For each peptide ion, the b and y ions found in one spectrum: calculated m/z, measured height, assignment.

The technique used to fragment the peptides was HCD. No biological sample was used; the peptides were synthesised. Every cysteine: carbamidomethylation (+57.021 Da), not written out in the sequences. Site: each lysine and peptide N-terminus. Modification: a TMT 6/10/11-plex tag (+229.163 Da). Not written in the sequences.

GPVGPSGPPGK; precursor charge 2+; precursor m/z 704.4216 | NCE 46
BEGIN PEAKS
(287.192, 100.0) b1
(376.276, 54.0) y1
(384.244, 27.0) b2
(433.297, 19.0) y2
(483.313, 46.0) b3
(530.350, 68.0) y3
(540.334, 50.0) b4
(627.403, 76.0) y4
(684.424, 46.0) y5
(724.419, 23.0) b6
(771.456, 20.0) y6
(781.441, 32.0) b7
(868.509, 19.0) y7
(925.530, 27.0) y8
END PEAKS

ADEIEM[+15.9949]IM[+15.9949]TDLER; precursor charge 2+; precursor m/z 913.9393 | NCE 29
BEGIN PEAKS
(175.119, 47.1) y1
(301.207, 17.7) b1
(416.234, 70.6) b2
(417.246, 100.0) y3
(532.273, 5.9) y4
(545.277, 35.3) b3
(633.320, 11.8) y5
(658.361, 35.3) b4
(787.404, 35.3) b5
(893.440, 5.9) y7
(934.439, 11.8) b6
(1047.523, 11.8) b7
(1169.518, 5.9) y9
(1282.602, 23.5) y10
(1410.633, 35.3) b10
(1411.644, 35.3) y11
(1652.760, 5.9) b12
END PEAKS

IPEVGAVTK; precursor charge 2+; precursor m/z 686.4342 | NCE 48
BEGIN PEAKS
(343.254, 100.0) b1
(376.276, 58.0) y1
(440.307, 4.0) b2
(477.323, 62.0) y2
(569.350, 17.0) b3
(576.392, 21.0) y3
(647.429, 9.0) y4
(668.418, 3.0) b4
(704.450, 23.0) y5
(725.440, 5.0) b5
(796.477, 4.0) b6
(803.519, 11.0) y6
(932.561, 3.0) y7
(1029.614, 11.0) y8
END PEAKS

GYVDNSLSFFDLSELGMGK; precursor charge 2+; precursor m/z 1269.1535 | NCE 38
BEGIN PEAKS
(287.192, 39.0) b1
(376.276, 63.0) y1
(433.297, 65.0) y2
(450.255, 70.0) b2
(549.323, 28.0) b3
(564.338, 22.0) y3
(621.359, 53.0) y4
(664.350, 100.0) b4
(734.443, 36.0) y5
(778.393, 28.0) b5
(863.486, 13.0) y6
(865.425, 41.0) b6
(950.518, 38.0) y7
(978.509, 28.0) b7
(1063.602, 33.0) y8
(1065.541, 30.0) b8
(1178.629, 11.0) y9
(1325.697, 11.0) y10
(1474.705, 11.0) b11
END PEAKS

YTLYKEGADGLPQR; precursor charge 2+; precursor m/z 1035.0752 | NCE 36
BEGIN PEAKS
(175.119, 25.0) y1
(393.234, 16.0) b1
(400.230, 14.0) y3
(494.281, 13.0) b2
(570.336, 100.0) y5
(607.365, 8.0) b3
(685.363, 6.0) y6
(750.411, 6.0) b9++
(770.429, 8.0) b4
(778.922, 8.0) b10++
(813.421, 16.0) y8
(835.464, 4.0) b11++
(838.962, 4.0) y13++
(942.464, 8.0) y9
(948.019, 5.0) b13++
(1127.687, 8.0) b5
(1256.729, 7.0) b6
(1299.722, 7.0) y10
(1499.815, 24.0) b9
(1556.836, 6.0) b10
END PEAKS

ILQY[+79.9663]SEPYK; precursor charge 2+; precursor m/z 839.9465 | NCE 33
BEGIN PEAKS
(343.254, 93.0) b1
(376.276, 64.0) y1
(456.338, 51.0) b2
(539.339, 8.0) y2
(584.397, 30.0) b3
(636.392, 100.0) y3
(668.823, 3.0) y8++
(765.434, 10.0) y4
(827.427, 14.0) b4
(852.466, 19.0) y5
(914.459, 7.0) b5
(1043.501, 36.0) b6
(1095.496, 9.0) y6
(1223.555, 6.0) y7
(1303.617, 10.0) b8
(1336.639, 23.0) y8
END PEAKS

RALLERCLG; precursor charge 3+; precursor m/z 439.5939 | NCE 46
BEGIN PEAKS
(189.123, 14.0) y2
(193.639, 100.0) b1++
(229.158, 38.0) b2++
(253.131, 4.0) y4++
(285.700, 43.0) b3++
(342.242, 52.0) b4++
(349.154, 10.0) y3
(386.271, 21.0) b1
(406.763, 87.0) b5++
(457.308, 8.0) b2
(484.814, 17.0) b6++
(505.255, 42.0) y4
(570.393, 36.0) b3
(634.298, 46.0) y5
(683.477, 19.0) b4
(747.382, 46.0) y6
(812.519, 51.0) b5
(860.466, 12.0) y7
(931.503, 17.0) y8
END PEAKS